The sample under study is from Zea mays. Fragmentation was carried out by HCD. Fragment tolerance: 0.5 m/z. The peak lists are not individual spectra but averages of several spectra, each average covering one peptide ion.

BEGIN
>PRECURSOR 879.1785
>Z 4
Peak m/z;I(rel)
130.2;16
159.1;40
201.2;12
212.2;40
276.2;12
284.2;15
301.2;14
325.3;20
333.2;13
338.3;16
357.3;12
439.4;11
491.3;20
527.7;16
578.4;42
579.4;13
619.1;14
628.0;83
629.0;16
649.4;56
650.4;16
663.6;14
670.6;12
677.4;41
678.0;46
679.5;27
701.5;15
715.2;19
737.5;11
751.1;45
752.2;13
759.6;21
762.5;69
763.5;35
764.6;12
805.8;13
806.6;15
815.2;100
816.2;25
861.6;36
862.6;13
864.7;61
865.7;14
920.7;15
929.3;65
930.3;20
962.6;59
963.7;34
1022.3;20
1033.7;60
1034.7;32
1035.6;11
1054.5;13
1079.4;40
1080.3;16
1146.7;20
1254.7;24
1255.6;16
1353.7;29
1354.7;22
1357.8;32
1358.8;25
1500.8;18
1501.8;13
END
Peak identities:
333.2 → y3
491.3 → y5
578.4 → y6
649.4 → y7
325.3 → y7++
762.5 → y8
861.6 → y9
962.6 → y10
1033.7 → y11
1146.7 → y12
1357.8 → y14
679.5 → y14++
201.2 → b2
338.3 → b3
439.4 → b4
701.5 → b6
1054.5 → b9
1254.7 → b11
628.0 → b11++
1353.7 → b12
677.4 → b12++
1500.8 → b13
751.1 → b13++
815.2 → b14++
864.7 → b15++
929.3 → b16++
1022.3 → b17++
1079.4 → b18++
130.2 → y1-NH3
159.1 → imm(W)
579.4 → y6 iso1
650.4 → y7 iso1
763.5 → y8 iso1
862.6 → y9 iso1
963.7 → y10 iso1
1034.7 → y11 iso1
1255.6 → b11 iso1
1354.7 → b12 iso1
1358.8 → y14 iso1
1501.8 → b13 iso1
ID: SLHTFDSHEAEVFQVEWNPNLATVLASSAADK [99%]
PTMs: none; Chemical formula: C156H233N41O52; Bonds covered: 22 of 31; Residues the ladder does not order: S1-L2, F5-D6, S7-E9, A10-E11, P19-N20, S28-A29, A30-K32